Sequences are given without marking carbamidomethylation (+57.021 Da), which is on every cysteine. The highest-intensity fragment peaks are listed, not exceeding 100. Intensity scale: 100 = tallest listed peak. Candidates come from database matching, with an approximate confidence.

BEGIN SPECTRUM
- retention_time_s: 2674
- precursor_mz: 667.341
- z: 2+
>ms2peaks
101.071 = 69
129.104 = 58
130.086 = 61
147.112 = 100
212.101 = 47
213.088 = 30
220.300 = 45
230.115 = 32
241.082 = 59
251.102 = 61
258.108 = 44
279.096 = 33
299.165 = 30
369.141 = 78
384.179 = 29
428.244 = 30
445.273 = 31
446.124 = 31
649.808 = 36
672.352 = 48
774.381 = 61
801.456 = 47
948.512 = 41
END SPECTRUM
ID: QEQFEQVQAVK
ID confidence: 99%
Theoretical neutral mass: 1332.6674 Da | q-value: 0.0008 | Protein match: Gamma-glutamyl phosphate reductase (proA, Q97R94) | Position in protein: 5-15
Matched peaks: 101.071 a1; 130.086 y1-NH3; 147.112 y1; 230.115 a2; 241.082 b2-NH3; 258.108 b2; 369.141 b3-NH3; 428.244 y4-NH3; 445.273 y4; 948.512 y8

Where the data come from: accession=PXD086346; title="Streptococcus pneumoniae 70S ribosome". Source species: Streptococcus pneumoniae TIGR4. Peptides were generated by digestion with trypsin. Run on Q Exactive HF.